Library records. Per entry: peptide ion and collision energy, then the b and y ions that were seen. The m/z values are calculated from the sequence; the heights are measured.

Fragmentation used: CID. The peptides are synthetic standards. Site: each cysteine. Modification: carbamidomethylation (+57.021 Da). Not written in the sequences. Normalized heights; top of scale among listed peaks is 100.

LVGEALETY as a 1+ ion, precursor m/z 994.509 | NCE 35
399.224:4.3 "b4"
470.261:13.0 "b5"
525.255:5.4 "y4"
583.345:52.2 "b6"
596.293:8.7 "y5"
712.388:90.2 "b7"
725.335:3.3 "y6"
782.357:29.3 "y7"
813.435:100.0 "b8"
881.425:2.2 "y8"

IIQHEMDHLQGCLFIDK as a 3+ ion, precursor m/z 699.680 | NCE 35
227.175:5.7 "b2"
261.650:3.4 "y4^2+"
262.140:5.7 "y2"
355.234:3.4 "b3"
375.224:4.6 "y3"
376.692:1.1 "b6^2+"
490.747:2.3 "y8^2+"
492.293:4.6 "b4"
502.735:36.8 "b8^2+"
522.292:6.9 "y4"
547.289:9.2 "y9^2+"
559.277:26.4 "b9^2+"
615.819:25.3 "y10^2+"
621.336:8.0 "b5"
623.306:33.3 "b10^2+"
635.376:6.9 "y5"
651.817:6.9 "b11^2+"
673.332:6.9 "y11^2+"
731.832:10.3 "b12^2+"
738.852:12.6 "y12^2+"
752.376:6.9 "b6"
788.374:17.2 "b13^2+"
795.407:5.7 "y6"
803.374:25.3 "y13^2+"
852.428:37.9 "y7"
861.908:24.1 "b14^2+"
867.403:14.9 "b7"
871.903:100.0 "y14^2+"
918.450:21.8 "b15^2+"
935.932:54.0 "y15^2+"
975.964:32.2 "b16^2+"
980.487:28.7 "y8"
992.474:4.6 "y16^2+"
1004.462:13.8 "b8"
1093.571:9.2 "y9"
1117.546:2.3 "b9"
1230.630:4.6 "y10"
1245.604:3.4 "b10"
1476.697:2.3 "y12"

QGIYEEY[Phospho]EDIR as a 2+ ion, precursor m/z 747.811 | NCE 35
288.203:55.0 "y2"
299.171:18.0 "b3"
388.155:5.0 "y5^2+"
403.230:13.0 "y3"
452.676:6.0 "y6^2+"
462.235:6.0 "b4"
517.197:5.0 "y7^2+"
532.273:32.0 "y4"
591.277:7.0 "b5"
598.729:81.0 "y8^2+"
655.271:26.0 "y9^2+"
683.782:40.0 "y10^2+"
720.320:25.0 "b6"
775.302:79.0 "y5"
904.345:100.0 "y6"
963.350:7.0 "b7"
1033.387:37.0 "y7"
1092.392:5.0 "b8"
1196.451:46.0 "y8"
1207.419:40.0 "b9"
1309.535:4.0 "y9"
1320.503:7.0 "b10"
1366.556:5.0 "y10"